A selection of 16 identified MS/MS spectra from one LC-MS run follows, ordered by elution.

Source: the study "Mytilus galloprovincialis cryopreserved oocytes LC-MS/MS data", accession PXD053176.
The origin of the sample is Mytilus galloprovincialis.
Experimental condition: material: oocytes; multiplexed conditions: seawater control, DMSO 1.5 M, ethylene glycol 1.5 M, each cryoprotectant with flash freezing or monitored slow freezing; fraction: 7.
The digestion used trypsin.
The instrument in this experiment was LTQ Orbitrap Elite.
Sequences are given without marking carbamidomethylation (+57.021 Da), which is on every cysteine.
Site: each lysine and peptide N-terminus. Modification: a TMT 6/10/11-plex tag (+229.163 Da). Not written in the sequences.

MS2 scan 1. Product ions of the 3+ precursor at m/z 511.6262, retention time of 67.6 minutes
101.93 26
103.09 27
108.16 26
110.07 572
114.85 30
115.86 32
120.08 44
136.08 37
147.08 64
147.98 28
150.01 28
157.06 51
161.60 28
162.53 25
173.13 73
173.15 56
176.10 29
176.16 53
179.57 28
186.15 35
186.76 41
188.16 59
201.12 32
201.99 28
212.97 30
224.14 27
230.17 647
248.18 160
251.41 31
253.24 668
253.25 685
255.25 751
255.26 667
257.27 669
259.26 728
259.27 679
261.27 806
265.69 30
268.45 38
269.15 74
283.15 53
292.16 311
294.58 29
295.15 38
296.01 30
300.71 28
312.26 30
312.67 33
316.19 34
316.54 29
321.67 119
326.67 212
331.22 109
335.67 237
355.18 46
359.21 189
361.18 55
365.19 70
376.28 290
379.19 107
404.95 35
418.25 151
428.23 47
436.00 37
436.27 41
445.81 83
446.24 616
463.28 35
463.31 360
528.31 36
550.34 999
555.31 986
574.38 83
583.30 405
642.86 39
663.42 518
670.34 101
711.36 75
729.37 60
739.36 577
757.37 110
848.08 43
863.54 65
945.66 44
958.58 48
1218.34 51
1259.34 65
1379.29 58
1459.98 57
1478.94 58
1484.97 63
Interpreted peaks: imm H 110.07, SL-CO internal 173.13, SL internal 201.12, whole tag 230.17, b3-H2O++ 283.15, b3++ 292.16, b4-H2O++ 326.67, a1 331.22, b4++ 335.67, b1 359.21, y1 376.28, b5++ 379.19, a2 418.25, b2-H2O 428.23, b2 446.24, y2 463.31, y3 550.34, a3 555.31, b3 583.30, y4 663.42, b4 670.34, a5 729.37, b5-H2O 739.36, b5 757.37, y6 863.54
Shortlist:
#1 ESHSSLLSSK (confidence 0.99)
Formula: C60[13C]8H115N15[15N]2O22 | Explained intensity: 48%

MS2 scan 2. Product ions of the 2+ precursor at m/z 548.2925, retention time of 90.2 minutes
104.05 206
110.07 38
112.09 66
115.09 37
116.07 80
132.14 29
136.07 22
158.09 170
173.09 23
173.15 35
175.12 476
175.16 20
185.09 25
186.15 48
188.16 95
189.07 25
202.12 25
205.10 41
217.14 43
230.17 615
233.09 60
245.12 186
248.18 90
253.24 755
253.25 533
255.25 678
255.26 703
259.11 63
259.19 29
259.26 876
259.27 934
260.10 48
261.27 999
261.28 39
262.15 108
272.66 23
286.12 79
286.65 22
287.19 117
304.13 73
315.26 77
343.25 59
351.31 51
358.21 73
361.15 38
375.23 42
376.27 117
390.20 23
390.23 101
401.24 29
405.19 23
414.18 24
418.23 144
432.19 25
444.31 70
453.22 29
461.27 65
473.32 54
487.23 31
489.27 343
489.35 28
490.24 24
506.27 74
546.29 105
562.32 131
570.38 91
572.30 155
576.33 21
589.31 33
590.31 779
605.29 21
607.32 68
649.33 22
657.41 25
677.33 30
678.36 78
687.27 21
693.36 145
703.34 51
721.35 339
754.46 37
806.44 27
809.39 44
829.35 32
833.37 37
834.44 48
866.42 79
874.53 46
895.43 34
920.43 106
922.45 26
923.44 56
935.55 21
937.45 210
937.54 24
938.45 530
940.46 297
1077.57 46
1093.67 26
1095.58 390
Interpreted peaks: imm M 104.05, imm R-NH3 112.09, y1-NH3 158.09, y1 175.12, whole tag 230.17, y2-NH3 245.12, a1 259.19, y2 262.15, MAT-H2O internal 286.12, b1 287.19, MAT internal 304.13, y3-NH3 358.21, y3 375.23, a2 390.23, b2 418.23, a3 461.27, b3 489.27, y4 506.27, a4 562.32, b4-H2O 572.30, y5-H2O 589.31, b4 590.31, y5 607.32, y6 678.36, a5 693.36, b5-H2O 703.34, b5 721.35, a6 806.44, y7 809.39, b6 834.44, precursor 1095.58
Shortlist:
#1 GMATMLSR (confidence 0.99)
Formula: C42[13C]4H83N12[15N]O13S2 | Explained intensity: 37%

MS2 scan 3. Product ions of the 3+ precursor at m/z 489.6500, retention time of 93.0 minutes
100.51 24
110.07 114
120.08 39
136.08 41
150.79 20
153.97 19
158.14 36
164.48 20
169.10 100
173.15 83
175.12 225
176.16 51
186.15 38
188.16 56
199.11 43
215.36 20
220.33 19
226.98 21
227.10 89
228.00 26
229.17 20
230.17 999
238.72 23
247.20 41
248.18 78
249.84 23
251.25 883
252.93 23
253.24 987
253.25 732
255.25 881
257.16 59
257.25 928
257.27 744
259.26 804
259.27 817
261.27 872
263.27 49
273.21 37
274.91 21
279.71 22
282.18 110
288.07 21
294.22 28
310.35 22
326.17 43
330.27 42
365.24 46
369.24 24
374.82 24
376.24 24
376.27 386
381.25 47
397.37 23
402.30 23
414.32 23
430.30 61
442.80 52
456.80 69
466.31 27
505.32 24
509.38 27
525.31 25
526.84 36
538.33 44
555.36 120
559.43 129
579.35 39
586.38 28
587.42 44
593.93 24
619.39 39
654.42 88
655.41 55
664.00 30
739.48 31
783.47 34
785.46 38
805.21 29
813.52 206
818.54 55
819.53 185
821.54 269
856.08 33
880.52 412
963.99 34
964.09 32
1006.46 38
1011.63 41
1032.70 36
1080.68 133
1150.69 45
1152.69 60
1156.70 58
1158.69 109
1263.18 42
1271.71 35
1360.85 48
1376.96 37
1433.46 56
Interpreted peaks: y1 175.12, whole tag 230.17, y2-NH3 257.16, b1++ 294.22, b4++ 456.80, b5++ 505.32, y5-NH3 538.33, y5 555.36, a1 559.43, b1 587.42, y6 654.42, y7 783.47, b3 813.52, y8 880.52, b6 1080.68
Shortlist:
#1 KPEVPALVR (confidence 0.90)
Formula: C62[13C]8H121N15[15N]2O16 | Explained intensity: 19%

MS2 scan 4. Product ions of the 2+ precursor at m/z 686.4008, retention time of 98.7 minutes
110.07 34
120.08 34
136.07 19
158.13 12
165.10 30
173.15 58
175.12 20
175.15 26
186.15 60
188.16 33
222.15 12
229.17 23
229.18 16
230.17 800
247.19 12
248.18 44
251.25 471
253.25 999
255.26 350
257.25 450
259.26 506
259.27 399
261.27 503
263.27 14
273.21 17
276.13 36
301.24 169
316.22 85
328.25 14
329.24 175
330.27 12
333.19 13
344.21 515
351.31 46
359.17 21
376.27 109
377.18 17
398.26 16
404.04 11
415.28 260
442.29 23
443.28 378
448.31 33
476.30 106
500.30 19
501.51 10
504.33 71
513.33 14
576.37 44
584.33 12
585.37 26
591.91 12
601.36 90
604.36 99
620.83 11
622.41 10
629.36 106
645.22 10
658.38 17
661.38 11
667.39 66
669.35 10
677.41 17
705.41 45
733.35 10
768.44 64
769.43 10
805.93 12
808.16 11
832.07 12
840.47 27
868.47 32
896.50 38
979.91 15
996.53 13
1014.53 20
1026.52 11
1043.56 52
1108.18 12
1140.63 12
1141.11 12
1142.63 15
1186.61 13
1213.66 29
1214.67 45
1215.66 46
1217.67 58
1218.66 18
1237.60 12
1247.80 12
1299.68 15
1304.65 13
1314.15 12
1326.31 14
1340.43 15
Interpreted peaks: imm F 120.08, imm Y 136.07, whole tag 230.17, a1 301.24, b1 329.24, y1 376.27, a2 448.31, b2 476.30, y2 504.33, a3 576.37, b3 604.36, y3 667.39, a4 677.41, b4 705.41, y4 768.44, a5 840.47, b5 868.47, y5 896.50, b6 996.53, y6 1043.56
Shortlist:
#1 VFQTYQK (confidence 0.90)
Formula: C59[13C]8H104N12[15N]2O16 | Explained intensity: 24%

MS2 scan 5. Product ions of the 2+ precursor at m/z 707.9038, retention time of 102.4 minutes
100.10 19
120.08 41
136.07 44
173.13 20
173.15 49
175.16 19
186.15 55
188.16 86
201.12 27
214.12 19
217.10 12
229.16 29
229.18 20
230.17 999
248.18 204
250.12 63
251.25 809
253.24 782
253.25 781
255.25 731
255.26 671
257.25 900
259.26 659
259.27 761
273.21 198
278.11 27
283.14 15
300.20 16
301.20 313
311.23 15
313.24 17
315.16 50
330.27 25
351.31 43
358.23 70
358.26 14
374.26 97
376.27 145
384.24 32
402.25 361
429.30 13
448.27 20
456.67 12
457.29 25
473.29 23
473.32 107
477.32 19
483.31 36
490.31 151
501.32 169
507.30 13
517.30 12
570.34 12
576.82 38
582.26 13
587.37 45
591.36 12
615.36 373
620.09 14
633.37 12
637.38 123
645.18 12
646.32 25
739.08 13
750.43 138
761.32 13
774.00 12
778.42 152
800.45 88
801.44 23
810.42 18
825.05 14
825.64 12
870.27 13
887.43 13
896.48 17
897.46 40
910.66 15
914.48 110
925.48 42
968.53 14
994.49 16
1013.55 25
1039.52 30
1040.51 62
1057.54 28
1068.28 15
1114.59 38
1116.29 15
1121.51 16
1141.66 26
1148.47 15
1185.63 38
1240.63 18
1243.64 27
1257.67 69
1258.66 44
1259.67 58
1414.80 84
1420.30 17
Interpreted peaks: imm F 120.08, imm Y 136.07, whole tag 230.17, a1 273.21, b1 301.20, TVN internal 315.16, y1-H2O 358.26, a2 374.26, y1 376.27, b2-H2O 384.24, b2 402.25, y2-NH3 473.29, a3 473.32, b3-H2O 483.31, y2 490.31, b3 501.32, a4 587.37, b4 615.36, y3 637.38, a5 750.43, b5 778.42, y4 800.45, y5-NH3 897.46, y5 914.48, b6 925.48, y6 1013.55, b7 1039.52, y7 1114.59, precursor 1414.80
Shortlist:
#1 ATVNYFNK (confidence 0.99)
Formula: C60[13C]8H105N13[15N]2O17 | Explained intensity: 34%

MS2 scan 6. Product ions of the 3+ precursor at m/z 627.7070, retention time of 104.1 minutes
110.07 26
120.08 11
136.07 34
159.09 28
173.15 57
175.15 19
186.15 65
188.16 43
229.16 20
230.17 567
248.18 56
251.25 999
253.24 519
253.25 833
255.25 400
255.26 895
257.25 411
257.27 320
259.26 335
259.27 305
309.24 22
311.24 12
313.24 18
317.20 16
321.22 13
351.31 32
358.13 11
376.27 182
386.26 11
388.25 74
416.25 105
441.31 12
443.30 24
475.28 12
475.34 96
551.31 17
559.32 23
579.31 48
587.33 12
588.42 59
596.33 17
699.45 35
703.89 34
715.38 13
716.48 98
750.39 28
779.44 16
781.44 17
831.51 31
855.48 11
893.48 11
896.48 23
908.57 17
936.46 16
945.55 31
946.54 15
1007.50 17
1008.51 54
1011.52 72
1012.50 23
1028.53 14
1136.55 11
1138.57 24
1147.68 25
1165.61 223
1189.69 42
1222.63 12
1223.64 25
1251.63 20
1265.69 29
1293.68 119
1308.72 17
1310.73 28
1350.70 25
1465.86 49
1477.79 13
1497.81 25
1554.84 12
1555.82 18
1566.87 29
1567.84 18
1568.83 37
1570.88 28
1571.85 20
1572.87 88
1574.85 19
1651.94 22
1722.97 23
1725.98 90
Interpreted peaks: imm Y 136.07, imm W 159.09, whole tag 230.17, y1 376.27, a1 388.25, b1 416.25, y2 475.34, a2 551.31, b2 579.31, y3 588.42, y4-NH3 699.45, b7++ 703.89, y4 716.48, y5 831.51, a3 908.57, y6 945.55, a6 1265.69, b6 1293.68, y8 1465.86
Shortlist:
#1 WYKNDQLVK (confidence 0.90)
Formula: C80[13C]12H144N17[15N]3O21 | Explained intensity: 20%

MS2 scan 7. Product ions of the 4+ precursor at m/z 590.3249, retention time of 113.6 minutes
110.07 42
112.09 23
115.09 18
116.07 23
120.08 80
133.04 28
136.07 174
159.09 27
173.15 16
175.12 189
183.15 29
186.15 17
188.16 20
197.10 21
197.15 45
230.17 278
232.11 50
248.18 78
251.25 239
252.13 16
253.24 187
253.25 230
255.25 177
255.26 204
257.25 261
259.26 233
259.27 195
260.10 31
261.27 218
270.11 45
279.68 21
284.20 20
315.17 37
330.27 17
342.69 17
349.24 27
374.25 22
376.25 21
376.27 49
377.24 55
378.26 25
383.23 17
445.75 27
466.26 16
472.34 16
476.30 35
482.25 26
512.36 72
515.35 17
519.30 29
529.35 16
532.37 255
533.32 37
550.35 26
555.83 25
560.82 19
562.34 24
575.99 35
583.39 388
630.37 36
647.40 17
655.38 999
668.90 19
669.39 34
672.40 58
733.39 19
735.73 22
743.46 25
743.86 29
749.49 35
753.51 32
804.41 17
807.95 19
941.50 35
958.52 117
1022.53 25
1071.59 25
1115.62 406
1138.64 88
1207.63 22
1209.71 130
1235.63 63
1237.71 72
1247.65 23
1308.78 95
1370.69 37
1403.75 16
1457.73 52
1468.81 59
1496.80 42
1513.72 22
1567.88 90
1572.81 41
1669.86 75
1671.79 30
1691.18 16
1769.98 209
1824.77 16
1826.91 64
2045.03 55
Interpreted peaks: imm R-NH3 112.09, imm F 120.08, imm Y 136.07, y1 175.12, whole tag 230.17, a1 349.24, b1 377.24, b2 476.30, y2-NH3 515.35, y2 532.37, b3 533.32, y7++ 562.34, y3-NH3 630.37, y3 647.40, b4-NH3 672.40, y4-NH3 743.46, b7-NH3 941.50, b7 958.52, a9 1207.63, b9 1235.63, y8 1237.71, y11 1572.81, y12 1669.86, b14 1826.91
Shortlist:
#1 FVGRPGDYNYSLLDKR (confidence 0.99)
Formula: C102[13C]8H170N26[15N]2O29 | Explained intensity: 23%

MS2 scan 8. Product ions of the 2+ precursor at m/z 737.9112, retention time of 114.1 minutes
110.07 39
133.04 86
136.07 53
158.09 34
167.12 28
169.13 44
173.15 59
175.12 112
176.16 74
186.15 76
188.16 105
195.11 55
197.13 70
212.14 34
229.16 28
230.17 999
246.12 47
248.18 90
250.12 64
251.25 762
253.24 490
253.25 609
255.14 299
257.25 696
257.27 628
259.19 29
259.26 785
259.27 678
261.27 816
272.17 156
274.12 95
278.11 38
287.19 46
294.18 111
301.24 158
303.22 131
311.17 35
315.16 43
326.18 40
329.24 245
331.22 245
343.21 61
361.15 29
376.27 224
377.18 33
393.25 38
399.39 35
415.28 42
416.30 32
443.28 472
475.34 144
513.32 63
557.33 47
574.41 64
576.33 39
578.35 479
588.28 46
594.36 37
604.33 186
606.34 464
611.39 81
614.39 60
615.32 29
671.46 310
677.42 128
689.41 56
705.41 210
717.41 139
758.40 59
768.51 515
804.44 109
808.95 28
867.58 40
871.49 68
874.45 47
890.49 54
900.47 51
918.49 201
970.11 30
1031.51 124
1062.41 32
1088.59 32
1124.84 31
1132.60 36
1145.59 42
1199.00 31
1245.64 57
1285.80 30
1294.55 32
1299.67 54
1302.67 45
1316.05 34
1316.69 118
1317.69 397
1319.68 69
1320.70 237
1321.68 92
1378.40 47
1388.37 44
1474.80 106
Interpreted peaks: imm C(cam) 133.04, y1-NH3 158.09, y1 175.12, whole tag 230.17, y2-NH3 255.14, y2 272.17, a1 303.22, y3-NH3 326.18, b1 331.22, y3 343.21, a2 416.30, y5 557.33, a3 576.33, b3 604.33, a4 689.41, b4 717.41, y7 758.40, b5 804.44, y8 871.49, a6 890.49, b6-H2O 900.47, b6 918.49, y9 1031.51
Shortlist:
#1 TICLSNITAPR (confidence 0.90)
Formula: C60[13C]4H112N17[15N]O19S | Explained intensity: 21%

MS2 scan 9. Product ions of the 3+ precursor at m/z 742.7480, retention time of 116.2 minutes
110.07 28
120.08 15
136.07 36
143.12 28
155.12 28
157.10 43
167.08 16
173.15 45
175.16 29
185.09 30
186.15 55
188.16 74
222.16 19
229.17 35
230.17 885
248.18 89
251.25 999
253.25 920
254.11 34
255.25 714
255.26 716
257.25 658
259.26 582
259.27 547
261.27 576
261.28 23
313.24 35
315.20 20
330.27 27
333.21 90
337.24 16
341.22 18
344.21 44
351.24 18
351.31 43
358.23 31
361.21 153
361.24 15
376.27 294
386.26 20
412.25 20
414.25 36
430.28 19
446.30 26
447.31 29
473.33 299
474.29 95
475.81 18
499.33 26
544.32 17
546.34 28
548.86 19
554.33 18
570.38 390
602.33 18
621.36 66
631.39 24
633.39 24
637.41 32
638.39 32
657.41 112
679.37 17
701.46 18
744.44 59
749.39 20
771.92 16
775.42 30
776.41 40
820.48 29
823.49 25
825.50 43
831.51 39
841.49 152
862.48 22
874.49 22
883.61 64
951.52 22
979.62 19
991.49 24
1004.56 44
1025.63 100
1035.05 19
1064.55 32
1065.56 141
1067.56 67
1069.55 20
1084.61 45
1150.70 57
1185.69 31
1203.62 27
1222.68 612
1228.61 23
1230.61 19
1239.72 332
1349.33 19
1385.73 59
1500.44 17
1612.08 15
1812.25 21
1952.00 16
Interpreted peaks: imm F 120.08, imm Y 136.07, whole tag 230.17, a1 333.21, b1 361.21, y1 376.27, a2 446.30, y2 473.33, b2 474.29, b5++ 554.33, y3 570.38, KED internal 602.33, b3 621.36, y4 657.41, y5 744.44, FKED internal 749.39, b9-H2O++ 776.41, y6-H2O 823.49, y6 841.49, y7 1004.56, b6 1222.68, y9-H2O 1230.61, b7 1385.73
Shortlist:
#1 MLFKEDYPSSPPK (confidence 0.99)
Formula: C95[13C]12H167N18[15N]3O27S | Explained intensity: 30%

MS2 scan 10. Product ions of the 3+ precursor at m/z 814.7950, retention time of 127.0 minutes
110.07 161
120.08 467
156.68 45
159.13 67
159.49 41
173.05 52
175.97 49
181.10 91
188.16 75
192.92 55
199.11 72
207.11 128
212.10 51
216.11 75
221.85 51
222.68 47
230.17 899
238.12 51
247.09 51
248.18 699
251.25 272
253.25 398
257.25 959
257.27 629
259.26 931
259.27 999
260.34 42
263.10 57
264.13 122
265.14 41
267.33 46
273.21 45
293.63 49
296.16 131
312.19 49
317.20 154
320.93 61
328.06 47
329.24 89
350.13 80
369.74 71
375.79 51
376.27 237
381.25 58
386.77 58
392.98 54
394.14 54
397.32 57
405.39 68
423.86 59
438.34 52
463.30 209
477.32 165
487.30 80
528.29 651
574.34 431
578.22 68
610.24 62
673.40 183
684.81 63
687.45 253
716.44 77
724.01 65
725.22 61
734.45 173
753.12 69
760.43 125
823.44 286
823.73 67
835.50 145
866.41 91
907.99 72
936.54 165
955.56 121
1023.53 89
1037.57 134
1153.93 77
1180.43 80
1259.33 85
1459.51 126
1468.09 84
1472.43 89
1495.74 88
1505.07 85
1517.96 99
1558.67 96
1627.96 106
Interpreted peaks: whole tag 230.17, b1 317.20, y1 376.27, y2 463.30, b3 528.29, y5-H2O 716.44, y5 734.45, b6 823.44, y6 835.50, b7 936.54, b8 1037.57
Shortlist:
#1 SPNPPTLTGPTTITTGTLSK (confidence 0.90)
Formula: C102[13C]8H186N24[15N]2O35 | Explained intensity: 22%

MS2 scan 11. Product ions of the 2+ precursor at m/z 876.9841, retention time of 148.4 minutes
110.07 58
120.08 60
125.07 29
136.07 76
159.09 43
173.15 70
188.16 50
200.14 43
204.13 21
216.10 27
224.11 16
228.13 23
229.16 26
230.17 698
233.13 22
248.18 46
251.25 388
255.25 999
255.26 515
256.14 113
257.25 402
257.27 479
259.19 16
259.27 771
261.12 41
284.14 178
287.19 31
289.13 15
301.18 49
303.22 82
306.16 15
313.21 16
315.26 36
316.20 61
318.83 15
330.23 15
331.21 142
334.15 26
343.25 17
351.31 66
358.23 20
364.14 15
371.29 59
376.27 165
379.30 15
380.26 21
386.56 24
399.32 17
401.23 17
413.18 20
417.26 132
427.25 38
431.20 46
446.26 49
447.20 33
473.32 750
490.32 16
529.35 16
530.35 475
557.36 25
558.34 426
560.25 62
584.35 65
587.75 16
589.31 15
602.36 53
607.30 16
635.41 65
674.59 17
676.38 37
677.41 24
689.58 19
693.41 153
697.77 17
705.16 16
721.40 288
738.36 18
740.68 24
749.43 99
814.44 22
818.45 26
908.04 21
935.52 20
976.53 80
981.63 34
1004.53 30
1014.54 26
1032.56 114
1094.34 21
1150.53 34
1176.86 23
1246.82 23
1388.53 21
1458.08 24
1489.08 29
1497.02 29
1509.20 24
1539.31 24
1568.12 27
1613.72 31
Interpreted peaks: imm F 120.08, imm Y 136.07, imm W 159.09, whole tag 230.17, a1 303.22, b1 331.21, y1 376.27, a2 417.26, b2-H2O 427.25, PWF internal 431.20, YPW internal 447.20, y2 473.32, a3 530.35, b3 558.34, PWFE internal 560.25, y3-H2O 584.35, y7-H2O++ 589.31, y3 602.36, a4 693.41, b4 721.40, y4 749.43, b5 818.45, y5 935.52, b6 1004.53, y6-H2O 1014.54, y6 1032.56
Shortlist:
#1 TNIYPWFEPK (confidence 0.99)
Formula: C80[13C]8H127N15[15N]2O20 | Explained intensity: 42%

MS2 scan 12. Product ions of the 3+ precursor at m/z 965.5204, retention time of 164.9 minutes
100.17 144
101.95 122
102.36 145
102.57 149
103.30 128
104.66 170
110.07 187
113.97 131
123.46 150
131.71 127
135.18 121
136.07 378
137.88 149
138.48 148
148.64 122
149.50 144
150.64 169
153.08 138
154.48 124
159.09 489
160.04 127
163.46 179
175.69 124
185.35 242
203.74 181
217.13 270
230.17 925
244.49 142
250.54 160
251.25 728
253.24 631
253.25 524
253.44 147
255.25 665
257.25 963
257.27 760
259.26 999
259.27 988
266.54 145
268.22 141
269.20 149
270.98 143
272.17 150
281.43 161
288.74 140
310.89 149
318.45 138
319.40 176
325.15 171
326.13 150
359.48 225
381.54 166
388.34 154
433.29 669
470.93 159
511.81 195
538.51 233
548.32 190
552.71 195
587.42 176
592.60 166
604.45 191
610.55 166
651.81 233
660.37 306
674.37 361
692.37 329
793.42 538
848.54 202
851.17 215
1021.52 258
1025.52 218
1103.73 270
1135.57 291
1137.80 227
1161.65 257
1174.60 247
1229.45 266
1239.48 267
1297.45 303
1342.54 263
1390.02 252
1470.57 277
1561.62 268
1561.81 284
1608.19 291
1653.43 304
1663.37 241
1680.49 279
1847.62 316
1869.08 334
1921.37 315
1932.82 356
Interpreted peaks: imm W 159.09, whole tag 230.17, y2 433.29, y3 548.32, b1 587.42, b7++ 674.37, y5 692.37, y6 793.42, b3 848.54, y8 1021.52, y9 1135.57, b6 1161.65
Shortlist:
#1 KNFPESWIWLNEVTGSDGK (confidence 0.90)
Formula: C125[13C]12H207N28[15N]3O37 | Explained intensity: 18%

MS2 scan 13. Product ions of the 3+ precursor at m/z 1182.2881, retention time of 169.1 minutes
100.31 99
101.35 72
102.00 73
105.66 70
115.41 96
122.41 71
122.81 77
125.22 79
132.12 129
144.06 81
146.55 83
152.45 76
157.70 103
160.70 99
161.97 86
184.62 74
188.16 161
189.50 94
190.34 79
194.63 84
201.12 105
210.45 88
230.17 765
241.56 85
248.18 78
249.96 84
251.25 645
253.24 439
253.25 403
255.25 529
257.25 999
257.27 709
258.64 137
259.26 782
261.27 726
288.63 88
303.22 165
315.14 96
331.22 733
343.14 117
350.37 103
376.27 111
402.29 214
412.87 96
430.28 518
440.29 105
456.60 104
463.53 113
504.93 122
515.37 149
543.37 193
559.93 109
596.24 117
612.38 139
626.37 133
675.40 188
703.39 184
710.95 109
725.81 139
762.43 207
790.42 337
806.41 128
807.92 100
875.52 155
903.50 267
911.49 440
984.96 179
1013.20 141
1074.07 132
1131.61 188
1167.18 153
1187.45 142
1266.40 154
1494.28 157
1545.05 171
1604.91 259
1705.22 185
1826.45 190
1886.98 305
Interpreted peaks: whole tag 230.17, a1 303.22, b1 331.22, y1 376.27, a2 402.29, b2 430.28, a3 515.37, b3 543.37, y3 626.37, a4 675.40, b4 703.39, a5 762.43, b5 790.42, a6 875.52, b6 903.50, y6 911.49, b8 1131.61, y15 1886.98
Shortlist:
#1 TVLCSIIDGNENLGSQSLFSIRPSTYSK (confidence 0.90)
Formula: C149[13C]8H256N38[15N]2O50S | Explained intensity: 32%

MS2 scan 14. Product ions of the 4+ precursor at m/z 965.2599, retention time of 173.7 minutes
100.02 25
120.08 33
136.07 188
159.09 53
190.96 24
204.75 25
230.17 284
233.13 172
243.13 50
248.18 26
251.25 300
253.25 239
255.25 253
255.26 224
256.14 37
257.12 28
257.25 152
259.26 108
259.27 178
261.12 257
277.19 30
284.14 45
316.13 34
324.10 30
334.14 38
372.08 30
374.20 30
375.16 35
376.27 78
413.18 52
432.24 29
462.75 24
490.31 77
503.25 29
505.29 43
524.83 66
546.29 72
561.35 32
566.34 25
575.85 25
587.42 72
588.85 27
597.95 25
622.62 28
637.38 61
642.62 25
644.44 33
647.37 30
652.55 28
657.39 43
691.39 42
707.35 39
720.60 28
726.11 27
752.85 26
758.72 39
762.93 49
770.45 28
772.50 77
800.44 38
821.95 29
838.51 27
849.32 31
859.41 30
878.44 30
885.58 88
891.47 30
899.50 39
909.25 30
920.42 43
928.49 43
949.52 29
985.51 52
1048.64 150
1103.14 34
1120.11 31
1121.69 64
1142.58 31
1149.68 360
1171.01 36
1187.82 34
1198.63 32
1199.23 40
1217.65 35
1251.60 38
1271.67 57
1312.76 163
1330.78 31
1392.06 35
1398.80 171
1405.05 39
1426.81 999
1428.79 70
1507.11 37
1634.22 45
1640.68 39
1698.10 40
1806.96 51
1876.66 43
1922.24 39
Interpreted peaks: imm F 120.08, imm Y 136.07, imm W 159.09, whole tag 230.17, AGQ internal 257.12, y1 376.27, EPW internal 413.18, b2 432.24, y2 490.31, b3 546.29, y3 637.38, b10++ 770.45, y4 800.44, b6 859.41, y5 928.49, y6 985.51, a9 1398.80, b9 1426.81
Shortlist:
#1 AMNPTDKPIIGISTYSIEPWEAGQYFNK (confidence 0.90)
Formula: C169[13C]12H276N37[15N]3O50S | Explained intensity: 31%

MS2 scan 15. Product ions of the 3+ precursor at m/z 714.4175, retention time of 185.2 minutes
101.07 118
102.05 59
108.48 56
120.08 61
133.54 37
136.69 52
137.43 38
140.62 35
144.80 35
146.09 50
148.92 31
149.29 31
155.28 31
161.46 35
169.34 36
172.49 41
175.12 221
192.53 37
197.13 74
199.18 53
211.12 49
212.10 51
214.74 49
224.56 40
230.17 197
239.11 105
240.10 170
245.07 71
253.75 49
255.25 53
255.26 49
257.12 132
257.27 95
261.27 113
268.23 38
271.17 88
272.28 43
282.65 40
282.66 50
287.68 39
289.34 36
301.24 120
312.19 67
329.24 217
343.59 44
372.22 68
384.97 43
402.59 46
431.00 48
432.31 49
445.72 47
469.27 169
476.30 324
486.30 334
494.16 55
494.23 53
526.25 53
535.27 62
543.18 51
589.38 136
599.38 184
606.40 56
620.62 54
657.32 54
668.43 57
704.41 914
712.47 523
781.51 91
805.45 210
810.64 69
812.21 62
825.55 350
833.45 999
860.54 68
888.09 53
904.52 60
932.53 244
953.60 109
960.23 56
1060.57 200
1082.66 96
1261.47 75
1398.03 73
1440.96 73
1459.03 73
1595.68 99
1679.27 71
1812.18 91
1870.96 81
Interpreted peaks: imm Q 101.07, imm E 102.05, imm F 120.08, y1 175.12, whole tag 230.17, DE internal 245.07, QQ internal 257.12, y2-NH3 271.17, a1 301.24, LPT internal 312.19, b1 329.24, y3-NH3 372.22, y4-NH3 469.27, b2 476.30, y4 486.30, b3 589.38, y5 599.38, b4 704.41, y6 712.47, a5 805.45, y7 825.55, b5 833.45, b6 932.53, y8 953.60, b7 1060.57
Shortlist:
#1 VFIDEVQQQILLPTIR (confidence 0.99)
Formula: C96[13C]4H166N23[15N]O27 | Explained intensity: 62%

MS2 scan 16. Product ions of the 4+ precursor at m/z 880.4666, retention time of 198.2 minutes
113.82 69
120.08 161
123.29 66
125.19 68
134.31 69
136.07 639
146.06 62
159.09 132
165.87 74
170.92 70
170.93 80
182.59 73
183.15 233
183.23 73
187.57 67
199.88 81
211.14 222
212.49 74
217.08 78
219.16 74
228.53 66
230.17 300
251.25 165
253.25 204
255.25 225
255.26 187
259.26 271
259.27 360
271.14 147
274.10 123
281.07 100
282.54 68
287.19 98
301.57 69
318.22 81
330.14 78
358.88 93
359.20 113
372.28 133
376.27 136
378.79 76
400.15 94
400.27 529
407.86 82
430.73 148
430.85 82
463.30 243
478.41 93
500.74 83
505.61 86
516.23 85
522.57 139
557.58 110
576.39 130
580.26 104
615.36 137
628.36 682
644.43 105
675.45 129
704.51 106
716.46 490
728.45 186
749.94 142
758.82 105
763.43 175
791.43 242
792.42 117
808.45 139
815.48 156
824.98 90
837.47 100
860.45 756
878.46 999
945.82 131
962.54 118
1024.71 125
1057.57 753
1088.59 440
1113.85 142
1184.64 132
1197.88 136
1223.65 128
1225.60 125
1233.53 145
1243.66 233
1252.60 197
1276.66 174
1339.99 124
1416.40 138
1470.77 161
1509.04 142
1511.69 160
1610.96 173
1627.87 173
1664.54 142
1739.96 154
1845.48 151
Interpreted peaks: imm Y 136.07, imm W 159.09, whole tag 230.17, GVN internal 271.14, SEG internal 274.10, b1 287.19, y3 359.20, a2 372.28, b2 400.27, b4 628.36, y4 716.46, a5 763.43, b5 791.43, b6-H2O 860.45, b6 878.46, y7 1057.57, b8 1088.59, y8 1243.66, y13 1739.96
Shortlist:
#1 GIPMYSPLYAASEGLLGVNIWPEDKPSR (confidence 0.90)
Formula: C156[13C]8H254N36[15N]2O45S | Explained intensity: 42%